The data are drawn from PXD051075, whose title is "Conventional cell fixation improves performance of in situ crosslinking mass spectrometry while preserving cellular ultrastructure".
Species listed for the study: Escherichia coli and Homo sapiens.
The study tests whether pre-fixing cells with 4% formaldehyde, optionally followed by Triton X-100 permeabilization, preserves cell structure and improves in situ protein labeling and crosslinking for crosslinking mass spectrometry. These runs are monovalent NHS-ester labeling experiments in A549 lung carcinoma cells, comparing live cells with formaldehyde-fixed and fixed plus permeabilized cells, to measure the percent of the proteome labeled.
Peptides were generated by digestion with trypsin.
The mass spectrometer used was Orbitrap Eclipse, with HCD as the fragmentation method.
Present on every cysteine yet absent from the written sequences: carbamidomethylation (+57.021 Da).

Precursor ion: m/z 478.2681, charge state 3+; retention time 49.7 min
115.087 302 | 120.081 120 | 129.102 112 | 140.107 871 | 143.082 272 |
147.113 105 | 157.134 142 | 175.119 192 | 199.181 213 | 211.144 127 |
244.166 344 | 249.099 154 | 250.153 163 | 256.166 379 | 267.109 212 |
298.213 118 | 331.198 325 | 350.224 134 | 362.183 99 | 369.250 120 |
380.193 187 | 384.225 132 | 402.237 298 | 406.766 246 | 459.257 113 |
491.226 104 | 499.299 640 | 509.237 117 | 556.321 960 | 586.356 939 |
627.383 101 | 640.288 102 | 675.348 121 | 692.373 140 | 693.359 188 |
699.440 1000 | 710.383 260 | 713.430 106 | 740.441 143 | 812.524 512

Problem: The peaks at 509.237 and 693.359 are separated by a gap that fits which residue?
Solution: Gap of 184.122 observed, consistent with residue mass 184.121 for lysine (K) with propionylation.

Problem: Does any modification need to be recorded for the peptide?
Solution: Yes. To be listed: propionylation on K5 and propionylation on K6.

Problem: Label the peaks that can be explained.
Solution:
175.119  y1
499.299  y4
250.153  y4++
556.321  y5
740.441  y6
267.109  b2
380.193  b3
509.237  b4
693.359  b5
249.099  b2-H2O
362.183  b3-H2O
491.226  b4-H2O
675.348  b5-H2O

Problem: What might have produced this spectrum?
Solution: {"EHLEK[Propionyl]K[Propionyl]GPQVR": 0.90}

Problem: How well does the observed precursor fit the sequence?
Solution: Referenced to the computed m/z of 478.2684, the error is -0.7 ppm.

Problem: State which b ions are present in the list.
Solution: b2, b3, b4 and b5.

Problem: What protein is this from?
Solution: Keratin, type I cytoskeletal 18 (KRT18, P05783, Homo sapiens), residues 114 to 124.